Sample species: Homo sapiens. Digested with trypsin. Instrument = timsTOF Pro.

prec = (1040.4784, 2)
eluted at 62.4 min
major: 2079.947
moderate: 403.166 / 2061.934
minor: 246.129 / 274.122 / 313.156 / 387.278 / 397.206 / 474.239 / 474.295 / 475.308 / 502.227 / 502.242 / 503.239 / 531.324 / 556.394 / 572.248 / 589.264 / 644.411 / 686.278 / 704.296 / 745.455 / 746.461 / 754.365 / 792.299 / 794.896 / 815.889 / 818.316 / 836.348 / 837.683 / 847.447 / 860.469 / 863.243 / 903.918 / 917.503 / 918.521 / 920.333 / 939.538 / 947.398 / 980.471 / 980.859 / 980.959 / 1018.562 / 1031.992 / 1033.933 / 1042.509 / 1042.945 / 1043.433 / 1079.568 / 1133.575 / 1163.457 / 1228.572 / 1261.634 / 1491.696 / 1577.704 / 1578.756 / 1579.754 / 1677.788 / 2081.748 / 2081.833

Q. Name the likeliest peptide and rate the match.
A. C[+71.0371]VEVSDDQDTGDTLGSVLR
Confidence in the match: 99%
Competing matches: none

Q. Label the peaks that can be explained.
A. [(246.129, "a2"), (274.122, "b2"), (387.278, "y3"), (403.166, "b3"), (474.239, "a4"), (474.295, "y4"), (502.227, "b4"), (531.324, "y5"), (589.264, "b5"), (644.411, "y6"), (686.278, "b6-H2O"), (704.296, "b6"), (745.455, "y7"), (860.469, "y8"), (903.918, "y17++"), (917.503, "y9"), (1018.562, "y10"), (1133.575, "y11"), (1163.457, "b10"), (1261.634, "y12"), (1491.696, "y14"), (1578.756, "y15"), (1579.754, "y15 13C"), (1677.788, "y16"), (2079.947, "parent")]